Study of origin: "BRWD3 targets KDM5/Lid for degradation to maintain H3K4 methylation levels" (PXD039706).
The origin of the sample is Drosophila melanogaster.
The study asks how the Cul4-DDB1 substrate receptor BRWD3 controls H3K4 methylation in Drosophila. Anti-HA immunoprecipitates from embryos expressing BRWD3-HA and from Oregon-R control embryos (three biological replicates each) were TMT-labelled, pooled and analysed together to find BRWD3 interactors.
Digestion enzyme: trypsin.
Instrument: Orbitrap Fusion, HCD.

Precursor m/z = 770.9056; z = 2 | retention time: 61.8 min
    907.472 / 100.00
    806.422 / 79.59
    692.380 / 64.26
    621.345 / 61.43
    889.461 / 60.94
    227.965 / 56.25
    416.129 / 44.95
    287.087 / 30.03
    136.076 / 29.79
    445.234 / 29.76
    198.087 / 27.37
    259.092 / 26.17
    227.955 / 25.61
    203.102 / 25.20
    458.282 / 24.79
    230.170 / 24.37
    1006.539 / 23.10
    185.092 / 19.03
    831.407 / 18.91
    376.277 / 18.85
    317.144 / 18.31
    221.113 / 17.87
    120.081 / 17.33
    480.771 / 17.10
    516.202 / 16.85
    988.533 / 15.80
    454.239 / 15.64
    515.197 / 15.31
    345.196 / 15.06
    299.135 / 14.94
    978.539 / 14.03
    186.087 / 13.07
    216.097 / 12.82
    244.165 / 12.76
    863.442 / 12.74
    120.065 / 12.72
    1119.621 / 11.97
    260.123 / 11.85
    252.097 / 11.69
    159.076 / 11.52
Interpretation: [+229.1629]-DLYANTVLSGGTT (secure)
Molecular formula: C64[13C]4H110N15[15N]O24
Calculated monoisotopic mass: 1539.7983 Da
Precursor error: -1.1 ppm
Intensity explained: 63%
Cleavages seen: 10 of 12
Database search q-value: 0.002
Measured neutral mass: 1539.797 Da
Identified fragments: y1 = 120.065 | imm Y = 136.076 | int. GT = 159.076 | int. AN = 186.087 | int. NT-H2O = 198.087 | y2-H2O = 203.102 | int. NT = 216.097 | y2 = 221.113 | tag ion = 230.170 | y3-H2O = 260.123 | y4-H2O = 317.144 | b1 = 345.196 | b2 = 458.282 | b3 = 621.345 | b4 = 692.380 | b5 = 806.422 | b6-H2O = 889.461 | b6 = 907.472 | a7 = 978.539 | b7-H2O = 988.533 | b7 = 1006.539 | b8 = 1119.621